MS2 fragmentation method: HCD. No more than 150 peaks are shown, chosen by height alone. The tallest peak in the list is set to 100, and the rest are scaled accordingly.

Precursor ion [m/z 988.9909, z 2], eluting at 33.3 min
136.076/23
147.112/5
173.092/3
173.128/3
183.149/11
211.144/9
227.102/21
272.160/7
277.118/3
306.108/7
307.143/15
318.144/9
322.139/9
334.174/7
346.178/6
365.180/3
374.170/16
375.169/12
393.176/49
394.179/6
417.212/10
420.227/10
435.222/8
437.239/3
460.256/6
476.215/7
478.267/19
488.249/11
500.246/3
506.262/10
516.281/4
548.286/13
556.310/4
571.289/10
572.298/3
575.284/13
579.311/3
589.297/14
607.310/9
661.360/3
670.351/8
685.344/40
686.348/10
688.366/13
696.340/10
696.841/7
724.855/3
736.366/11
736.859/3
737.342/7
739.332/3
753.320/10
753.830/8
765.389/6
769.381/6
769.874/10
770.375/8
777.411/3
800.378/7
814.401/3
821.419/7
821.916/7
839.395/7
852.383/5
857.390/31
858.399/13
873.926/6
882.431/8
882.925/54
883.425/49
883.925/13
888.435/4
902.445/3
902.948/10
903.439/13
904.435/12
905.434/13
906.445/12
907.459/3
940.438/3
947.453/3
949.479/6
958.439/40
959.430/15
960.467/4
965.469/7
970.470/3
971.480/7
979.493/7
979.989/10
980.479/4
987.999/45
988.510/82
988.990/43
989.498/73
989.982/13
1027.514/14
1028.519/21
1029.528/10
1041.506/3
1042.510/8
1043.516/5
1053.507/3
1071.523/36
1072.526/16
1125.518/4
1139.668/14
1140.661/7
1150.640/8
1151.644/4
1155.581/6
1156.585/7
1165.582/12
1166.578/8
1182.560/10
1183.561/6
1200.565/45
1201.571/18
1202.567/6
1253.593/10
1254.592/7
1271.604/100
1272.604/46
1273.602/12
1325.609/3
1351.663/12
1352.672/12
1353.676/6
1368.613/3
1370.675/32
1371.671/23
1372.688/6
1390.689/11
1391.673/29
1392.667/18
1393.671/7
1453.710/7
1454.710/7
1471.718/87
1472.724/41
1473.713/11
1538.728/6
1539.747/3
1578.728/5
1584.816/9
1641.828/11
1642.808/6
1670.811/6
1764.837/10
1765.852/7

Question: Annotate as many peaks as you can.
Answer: 147.112 (y1 +K); 307.143 (y2 +C[Carbamidomethyl]); 420.227 (y3 +L); 548.286 (y4 +Q); 685.344 (y5 +H); 800.378 (y6 +D); 857.390 (y7 +G); 958.439 (y8 +T); 1071.523 (y9 +L); 1200.565 (y10 +E); 1271.604 (y11 +A); 1370.675 (y12 +V); 1471.718 (y13 +T); 736.366 (y13(2+)); 1584.816 (y14 +I); 1641.828 (y15 +G); 821.419 (y15(2+)); 902.948 (y16(2+) +Y); 173.092 (b2 +AT); 393.176 (b4 +YG); 506.262 (b5 +I); 607.310 (b6 +T); 777.411 (b8 +VA); 940.438 (y8-H2O); 1053.507 (y9-H2O); 1182.560 (y10-H2O); 1253.593 (y11-H2O); 1352.672 (y12-H2O); 1453.710 (y13-H2O); 318.144 (b3-H2O); 488.249 (b5-H2O); 589.297 (b6-H2O); 688.366 (b7-H2O); 888.435 (b9-H2O); 365.180 (a4); 478.267 (a5); 579.311 (a6); 979.989 (parent-H2O(2+)); 988.990 (parent(2+)); 272.160 (internal GIT); 322.139 (internal TYG); 334.174 (internal YGI); 435.222 (internal TYGI); 136.076 (imm. Y); 394.179 (b4+i); 686.348 (y5+i); 821.916 (y15(2+)+i); 858.399 (y7+i); 989.498 (parent(2+)+i); 1072.526 (y9+i); 1183.561 (y10-H2O+i); 1201.571 (y10+i); 1202.567 (y10+2i); 1254.592 (y11-H2O+i); 1272.604 (y11+i); 1273.602 (y11+2i); 1353.676 (y12-H2O+i); 1371.671 (y12+i); 1454.710 (y13-H2O+i); 1472.724 (y13+i)

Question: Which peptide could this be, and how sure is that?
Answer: ATYGITVAELTGDHQLC[Carbamidomethyl]K
Probability correct: 99%

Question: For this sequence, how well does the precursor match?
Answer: Calculated m/z: 988.9909; error: 0.0 ppm.